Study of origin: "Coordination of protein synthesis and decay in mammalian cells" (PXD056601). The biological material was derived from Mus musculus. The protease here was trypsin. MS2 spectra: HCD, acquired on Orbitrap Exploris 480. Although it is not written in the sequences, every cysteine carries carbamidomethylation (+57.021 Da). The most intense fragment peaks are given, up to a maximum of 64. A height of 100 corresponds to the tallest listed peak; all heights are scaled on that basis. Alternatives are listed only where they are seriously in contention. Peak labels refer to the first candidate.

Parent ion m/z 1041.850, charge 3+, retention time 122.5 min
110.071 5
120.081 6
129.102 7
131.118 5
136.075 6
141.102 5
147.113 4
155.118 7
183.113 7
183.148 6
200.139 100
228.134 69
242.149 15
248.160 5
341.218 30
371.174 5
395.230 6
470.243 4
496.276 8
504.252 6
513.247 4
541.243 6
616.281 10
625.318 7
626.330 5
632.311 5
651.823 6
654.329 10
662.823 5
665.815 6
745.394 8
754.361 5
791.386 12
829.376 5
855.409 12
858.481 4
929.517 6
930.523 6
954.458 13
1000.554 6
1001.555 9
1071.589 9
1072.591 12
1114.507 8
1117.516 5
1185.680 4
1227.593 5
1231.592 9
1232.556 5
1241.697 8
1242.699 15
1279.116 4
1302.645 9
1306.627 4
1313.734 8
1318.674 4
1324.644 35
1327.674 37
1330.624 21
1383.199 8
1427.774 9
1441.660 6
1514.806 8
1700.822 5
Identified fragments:
147.113,y1
248.160,y2
395.230,y3
496.276,y4
625.318,y5
754.361,y6
855.409,y7
1114.507,y9
1227.593,y10
1324.644,y11
662.823,y11++
1700.822,y14
1279.116,y21++
228.134,b2
341.218,b3
129.102,y1-H2O
1306.627,y11-H2O
200.139,a2
242.149,int(IQ)
371.174,int(PLC)
470.243,int(VPLC)
541.243,int(PPSCV)
654.329,int(PPSCVL)
110.071,immonium H
120.081,immonium F
136.075,immonium Y
Peptide matches:
  NIIQPPSCVLHYYNVPLCVTEETFTK isolated at M+1 (confidence 90%)
Monoisotopic mass: 3121.5253 Da
Matched intensity: 54%
Bonds covered: 14 of 25
Order taken from the database: N1-I2, Q4-P5, P6-Y12, Y13-V15, C18-V19